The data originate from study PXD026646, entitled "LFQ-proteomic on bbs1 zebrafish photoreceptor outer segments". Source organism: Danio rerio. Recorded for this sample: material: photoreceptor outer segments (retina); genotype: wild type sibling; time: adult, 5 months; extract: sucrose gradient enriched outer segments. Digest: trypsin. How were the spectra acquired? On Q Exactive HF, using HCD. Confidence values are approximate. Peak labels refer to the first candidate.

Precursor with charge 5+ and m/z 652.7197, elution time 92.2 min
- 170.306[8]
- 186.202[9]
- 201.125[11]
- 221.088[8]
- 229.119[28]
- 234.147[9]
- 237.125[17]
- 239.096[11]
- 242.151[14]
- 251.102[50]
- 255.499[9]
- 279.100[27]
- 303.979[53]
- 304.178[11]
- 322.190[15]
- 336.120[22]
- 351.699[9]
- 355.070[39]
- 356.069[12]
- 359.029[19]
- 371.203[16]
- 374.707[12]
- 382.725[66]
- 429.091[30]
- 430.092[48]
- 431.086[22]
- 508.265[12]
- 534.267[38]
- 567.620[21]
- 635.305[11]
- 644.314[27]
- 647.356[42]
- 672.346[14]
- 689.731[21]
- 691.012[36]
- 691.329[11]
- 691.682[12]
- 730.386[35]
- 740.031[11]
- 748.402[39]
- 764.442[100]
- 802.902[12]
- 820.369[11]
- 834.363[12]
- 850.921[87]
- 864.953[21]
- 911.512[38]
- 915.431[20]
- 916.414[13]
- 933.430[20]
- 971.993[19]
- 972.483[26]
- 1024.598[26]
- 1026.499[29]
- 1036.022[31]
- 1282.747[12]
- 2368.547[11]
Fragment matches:
  234.147 y2+
  242.151 int GAL
  304.178 b3-H2O+
  322.190 b3+
  336.120 int DYG
  371.203 y3+
  374.707 b7++
  508.265 y4+
  534.267 b5+
  567.620 y14+++
  647.356 b6+
  691.012 y18+++
  730.386 b7-H2O+
  748.402 b7+
  850.921 y14++
  915.431 y15++
  971.993 y16++
  1026.499 b9+
  1036.022 y18++
Match: HALPDLTYDYGALEPHIC[+57.0215]AEIMQLHHSK (strong, 90%)
Mods: carbamidomethylation on C18
Theoretical neutral mass: 3258.5590 Da
Precursor mass error: +0.9 ppm
Protein match: Superoxide dismutase (sod2, Q6P980)
Measured neutral mass: 3258.562 Da
Stretches of unproven order: H1-L3, P4-D5, Y8-D9, G11-A12, P15-L24, S27-K28
Probable co-eluting peptide: LDANSFDAVIFPGGHGIVK/3 at m/z 653.01, with b2+ 229.119, y8+ 764.442, b8+ 834.363, y9+ 911.512, y10+ 1024.598